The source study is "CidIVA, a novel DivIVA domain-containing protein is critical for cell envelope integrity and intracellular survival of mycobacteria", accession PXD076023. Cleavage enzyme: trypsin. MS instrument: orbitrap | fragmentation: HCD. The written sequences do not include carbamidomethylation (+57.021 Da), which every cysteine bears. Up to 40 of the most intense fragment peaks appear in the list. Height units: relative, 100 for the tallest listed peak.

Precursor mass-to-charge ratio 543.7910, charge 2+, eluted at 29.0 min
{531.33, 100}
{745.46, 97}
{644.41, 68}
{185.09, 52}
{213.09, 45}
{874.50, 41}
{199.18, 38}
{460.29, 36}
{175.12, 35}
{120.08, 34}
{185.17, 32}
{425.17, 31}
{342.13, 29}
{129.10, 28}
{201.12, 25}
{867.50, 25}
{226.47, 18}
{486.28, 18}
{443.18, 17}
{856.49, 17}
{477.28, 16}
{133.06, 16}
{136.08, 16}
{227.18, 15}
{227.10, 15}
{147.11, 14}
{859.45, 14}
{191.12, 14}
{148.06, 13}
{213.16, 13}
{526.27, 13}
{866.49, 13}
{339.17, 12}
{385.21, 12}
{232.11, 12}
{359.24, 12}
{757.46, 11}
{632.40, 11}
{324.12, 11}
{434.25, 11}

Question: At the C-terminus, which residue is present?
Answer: Arginine, written R.

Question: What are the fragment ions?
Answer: 175.12 = y1 +R, 359.24 = y3 +AI, 460.29 = y4 +T, 531.33 = y5 +A, 644.41 = y6 +I, 745.46 = y7 +T, 874.50 = y8 +E, 486.28 = y9²⁺ +P, 213.09 = b2 +DP, 342.13 = b3 +E, 443.18 = b4 +T, 856.49 = y8-H2O, 477.28 = y9-H2O²⁺, 324.12 = b3-H2O, 425.17 = b4-H2O, 185.09 = a2, 227.10 = int. PE

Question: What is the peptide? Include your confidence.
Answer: DPETIATAIR
ID confidence: very strong

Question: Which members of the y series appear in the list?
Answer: y1, y3, y4, y5, y6, y7, y8 and y9.